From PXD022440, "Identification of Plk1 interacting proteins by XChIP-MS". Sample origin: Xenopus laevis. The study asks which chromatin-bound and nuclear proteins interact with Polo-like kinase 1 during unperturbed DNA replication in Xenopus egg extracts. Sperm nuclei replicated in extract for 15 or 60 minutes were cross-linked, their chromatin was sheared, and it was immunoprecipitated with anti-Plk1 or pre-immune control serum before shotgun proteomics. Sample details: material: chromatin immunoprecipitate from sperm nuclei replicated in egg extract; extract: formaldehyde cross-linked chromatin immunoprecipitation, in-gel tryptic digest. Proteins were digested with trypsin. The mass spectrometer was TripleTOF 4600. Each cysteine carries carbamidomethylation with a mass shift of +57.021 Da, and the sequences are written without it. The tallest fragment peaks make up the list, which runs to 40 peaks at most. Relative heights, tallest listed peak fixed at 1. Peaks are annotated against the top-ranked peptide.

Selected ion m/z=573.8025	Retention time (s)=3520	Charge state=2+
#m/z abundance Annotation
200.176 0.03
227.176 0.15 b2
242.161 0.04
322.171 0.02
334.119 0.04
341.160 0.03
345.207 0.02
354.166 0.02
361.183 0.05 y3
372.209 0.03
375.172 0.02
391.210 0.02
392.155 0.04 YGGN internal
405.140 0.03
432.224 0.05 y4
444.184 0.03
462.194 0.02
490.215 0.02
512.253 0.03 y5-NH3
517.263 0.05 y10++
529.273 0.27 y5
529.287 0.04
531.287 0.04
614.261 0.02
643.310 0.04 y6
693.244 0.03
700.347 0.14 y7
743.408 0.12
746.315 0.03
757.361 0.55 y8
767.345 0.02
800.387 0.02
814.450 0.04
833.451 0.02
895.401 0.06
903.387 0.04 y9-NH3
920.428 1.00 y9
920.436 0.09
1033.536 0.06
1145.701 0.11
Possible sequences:
- LLYGGNPAADR	confident, 99%
PTMs: none
Formula: C50H79N15O16
Calculated monoisotopic mass: 1145.5829 Da
Error: +6.6 ppm
Matched intensity: 69%
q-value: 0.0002
Protein: aldehyde dehydrogenase (NAD(+)) (aldh2.L, Q6DCT5)
Location: 388-398